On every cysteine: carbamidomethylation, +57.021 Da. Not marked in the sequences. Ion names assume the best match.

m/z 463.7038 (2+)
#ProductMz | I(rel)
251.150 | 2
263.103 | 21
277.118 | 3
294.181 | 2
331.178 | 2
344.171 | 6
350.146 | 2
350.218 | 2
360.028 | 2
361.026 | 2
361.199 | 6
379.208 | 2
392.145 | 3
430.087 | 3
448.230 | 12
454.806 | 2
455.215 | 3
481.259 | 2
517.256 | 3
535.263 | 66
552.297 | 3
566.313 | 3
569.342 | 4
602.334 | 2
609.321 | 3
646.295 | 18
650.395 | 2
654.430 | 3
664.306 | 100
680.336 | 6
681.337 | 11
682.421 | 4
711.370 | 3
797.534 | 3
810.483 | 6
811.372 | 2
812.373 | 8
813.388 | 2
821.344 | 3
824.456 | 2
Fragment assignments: y2 = 361.199, y3 = 448.230, y4 = 535.263, y5 = 664.306, y6 = 811.372, b2 = 263.103, b3 = 392.145, y2-NH3 = 344.171, y4-H2O = 517.256, y5-H2O = 646.295, internal-FE = 277.118
Plausible peptides:
#1 DFESSWR - high, 99%
Modified residues: none
Monoisotopic mass: 925.3930 Da
Mass error: +0.1 ppm
Cleavages seen: 5 of 6
Source protein: Propionyl-CoA carboxylase, alpha subunit (pccA, Q1DDA2)
Protein positions: 178-184
Protein's organism: Myxococcus xanthus
Specificity: one end was not made by the enzyme
Residues the ladder does not order: W6-R7

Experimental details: In terms of species, the sample is from Myxococcus xanthus DK 1622. Experimental condition: strain: DK1622 background; material: cells. The protease here was trypsin. MS2 spectra: HCD, acquired on Orbitrap Exploris 480.